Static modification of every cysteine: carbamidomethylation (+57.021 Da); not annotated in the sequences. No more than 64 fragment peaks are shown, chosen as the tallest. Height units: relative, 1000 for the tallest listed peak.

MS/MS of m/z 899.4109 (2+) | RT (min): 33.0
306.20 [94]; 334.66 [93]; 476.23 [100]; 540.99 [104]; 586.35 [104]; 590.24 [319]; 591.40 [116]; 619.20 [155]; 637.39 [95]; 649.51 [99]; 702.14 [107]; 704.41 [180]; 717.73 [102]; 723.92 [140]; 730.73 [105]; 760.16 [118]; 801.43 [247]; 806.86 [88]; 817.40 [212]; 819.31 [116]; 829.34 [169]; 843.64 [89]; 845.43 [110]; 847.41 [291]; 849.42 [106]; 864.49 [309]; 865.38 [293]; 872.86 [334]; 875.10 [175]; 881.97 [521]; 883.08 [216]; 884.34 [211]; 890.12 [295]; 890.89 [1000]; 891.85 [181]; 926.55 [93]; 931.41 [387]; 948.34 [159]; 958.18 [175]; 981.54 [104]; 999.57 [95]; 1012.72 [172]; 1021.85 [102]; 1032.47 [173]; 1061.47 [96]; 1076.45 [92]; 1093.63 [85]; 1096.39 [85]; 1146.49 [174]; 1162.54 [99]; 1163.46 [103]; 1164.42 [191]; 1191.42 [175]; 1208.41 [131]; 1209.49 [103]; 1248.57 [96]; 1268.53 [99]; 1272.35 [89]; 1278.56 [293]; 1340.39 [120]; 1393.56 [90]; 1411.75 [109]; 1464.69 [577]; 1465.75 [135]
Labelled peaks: 476.23 is y4+, 590.24 is y5+, 817.40 is y7+, 931.41 is y8+, 1032.47 is y9+, 1163.46 is y10+, 1278.56 is y11+, 704.41 is y12++, 1464.69 is y13+, 1208.41 is b10+, 1146.49 is y10-NH3+, 1191.42 is b10-NH3+, 306.20 is a2+, 591.40 is y5+ 13C, 1209.49 is b10+ 13C, 1465.75 is y13+ 13C
Ranked matches: {"WFGEDMTNNINSEIK": "99%"}
Molecular formula: C78H116N20O27S
Order taken from the database: W1-F2, N9-I10, S12-K15

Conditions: Organism(s): Eubacterium limosum. Sample details: strain: ATCC 8486; genome: CP019962.1; material: cells; treatment: gamma-butyrobetaine as growth substrate; dose: 50 mM; medium: defined anaerobic low salt medium. Cleaved with trypsin. Run on Orbitrap Fusion. MS2 resolution: low (0.5 m/z tolerance).